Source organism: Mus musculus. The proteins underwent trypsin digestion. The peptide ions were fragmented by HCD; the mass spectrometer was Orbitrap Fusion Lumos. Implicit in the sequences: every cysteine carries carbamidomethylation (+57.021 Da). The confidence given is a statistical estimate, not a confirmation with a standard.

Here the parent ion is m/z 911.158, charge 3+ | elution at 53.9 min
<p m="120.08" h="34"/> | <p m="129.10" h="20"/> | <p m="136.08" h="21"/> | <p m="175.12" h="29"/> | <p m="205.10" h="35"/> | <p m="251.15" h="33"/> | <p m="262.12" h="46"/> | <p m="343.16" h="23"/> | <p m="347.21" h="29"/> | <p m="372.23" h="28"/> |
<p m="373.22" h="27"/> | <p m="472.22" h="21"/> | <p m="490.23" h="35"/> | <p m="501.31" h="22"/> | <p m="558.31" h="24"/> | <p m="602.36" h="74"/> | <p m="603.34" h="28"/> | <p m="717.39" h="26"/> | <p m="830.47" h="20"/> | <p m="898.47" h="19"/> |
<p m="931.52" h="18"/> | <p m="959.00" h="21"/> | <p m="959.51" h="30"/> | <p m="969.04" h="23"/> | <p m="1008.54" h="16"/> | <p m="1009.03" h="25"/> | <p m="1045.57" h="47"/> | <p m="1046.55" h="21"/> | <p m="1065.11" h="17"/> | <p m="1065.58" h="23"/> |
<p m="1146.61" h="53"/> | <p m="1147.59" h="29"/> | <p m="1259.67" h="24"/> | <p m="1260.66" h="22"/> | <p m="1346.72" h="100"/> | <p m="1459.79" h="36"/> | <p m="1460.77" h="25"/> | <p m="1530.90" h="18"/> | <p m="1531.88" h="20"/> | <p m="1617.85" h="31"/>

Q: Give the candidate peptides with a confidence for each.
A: FGGIDILVNNASAISLTNTLDTPTKR - secure

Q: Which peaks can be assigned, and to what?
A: 175.12 (y1) | 501.31 (y4) | 602.36 (y5) | 717.39 (y6) | 830.47 (y7) | 931.52 (y8) | 1045.57 (y9) | 1146.61 (y10) | 1259.67 (y11) | 1346.72 (y12) | 1459.79 (y13) | 1617.85 (y15) | 959.00 (y18²⁺) | 1008.54 (y19²⁺) | 205.10 (b2) | 262.12 (b3) | 490.23 (b5) | 472.22 (b5-H2O) | 120.08 (Imm-F) | 1009.03 (y19²⁺ iso1)

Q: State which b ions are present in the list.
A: b2, b3 and b5.